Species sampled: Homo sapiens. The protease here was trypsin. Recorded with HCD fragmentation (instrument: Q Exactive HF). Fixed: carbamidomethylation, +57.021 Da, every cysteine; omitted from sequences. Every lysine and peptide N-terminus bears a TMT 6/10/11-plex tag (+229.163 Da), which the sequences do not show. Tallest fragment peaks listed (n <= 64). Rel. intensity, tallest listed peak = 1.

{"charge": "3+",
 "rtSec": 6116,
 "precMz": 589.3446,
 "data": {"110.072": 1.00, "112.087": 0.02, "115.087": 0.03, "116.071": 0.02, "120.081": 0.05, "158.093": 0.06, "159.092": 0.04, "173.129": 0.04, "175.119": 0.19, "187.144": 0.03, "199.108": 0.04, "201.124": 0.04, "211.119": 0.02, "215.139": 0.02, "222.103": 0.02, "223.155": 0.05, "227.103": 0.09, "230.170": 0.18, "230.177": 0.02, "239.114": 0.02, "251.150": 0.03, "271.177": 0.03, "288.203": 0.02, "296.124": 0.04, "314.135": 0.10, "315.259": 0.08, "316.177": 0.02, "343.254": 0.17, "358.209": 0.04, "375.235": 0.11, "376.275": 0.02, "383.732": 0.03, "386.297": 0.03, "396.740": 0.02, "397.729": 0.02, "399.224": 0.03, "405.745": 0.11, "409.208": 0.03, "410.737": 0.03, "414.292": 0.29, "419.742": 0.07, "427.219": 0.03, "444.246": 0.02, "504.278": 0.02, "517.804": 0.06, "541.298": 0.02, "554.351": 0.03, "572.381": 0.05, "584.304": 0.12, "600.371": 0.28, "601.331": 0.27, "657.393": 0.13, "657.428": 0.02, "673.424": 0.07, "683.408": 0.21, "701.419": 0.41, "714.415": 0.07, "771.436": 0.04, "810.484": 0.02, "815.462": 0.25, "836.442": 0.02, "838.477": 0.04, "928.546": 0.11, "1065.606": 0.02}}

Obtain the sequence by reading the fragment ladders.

Precursor m/z = 589.3446, charge = 3+, neutral mass = 1765.012 Da.

From a start of water plus a proton (19.018), the y ions read from the C-terminal end:
y1 175.119: +156.101 = R
y2 288.203: +113.084 = L/I
y3 375.235: +87.032 = S
y4 504.278: +129.043 = E
y5 601.331: +97.053 = P
y6 714.415: +113.084 = L/I
y7 815.462: +101.047 = T
y8 928.546: +113.084 = L/I
y9 1065.606: +137.060 = H
Delta (MH+ - last y): 700.41 = a gap of unknown composition

The b series goes from the N-terminus, and its starting value is a proton (1.007):
b1 343.254: +342.247 = L/I with the terminal +229.16
b2 414.292: +71.038 = A
b3 600.371: +186.079 = W
b4 701.419: +101.048 = T
b5 838.477: +137.058 = H

Match: IAWTHITIPESLR, calculated mass 1765.009 Da. Telling L from I takes more than these masses.

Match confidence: 0.99
Peak identities: Imm-H (110.07), Imm-R-NH3 (112.09), y1-NH3 (158.09), Imm-W (159.09), internal SL-CO (173.13), y1 (175.12), internal IT-CO (187.14), internal PE-CO (199.11), internal SL (201.12), internal TH-CO (211.12), internal IT (215.14), internal HI-CO (223.16), internal PE (227.10), tag ion (230.17), internal TH (239.11), internal HI (251.15), y2-NH3 (271.18), y2 (288.20), internal PES-H2O (296.12), internal PES (314.14), a1 (315.26), b1 (343.25), y3-NH3 (358.21), y3 (375.24), a2 (386.30), b5-H2O++ (410.74), b2 (414.29), b5++ (419.74), internal IPES (427.22), y4 (504.28), b7-H2O++ (517.80), a3 (572.38), y5-NH3 (584.30), b3 (600.37), y5 (601.33), a4 (673.42), b4-H2O (683.41), b4 (701.42), y6 (714.42), a5 (810.48), y7 (815.46), b5 (838.48), y8 (928.55), y9 (1065.61)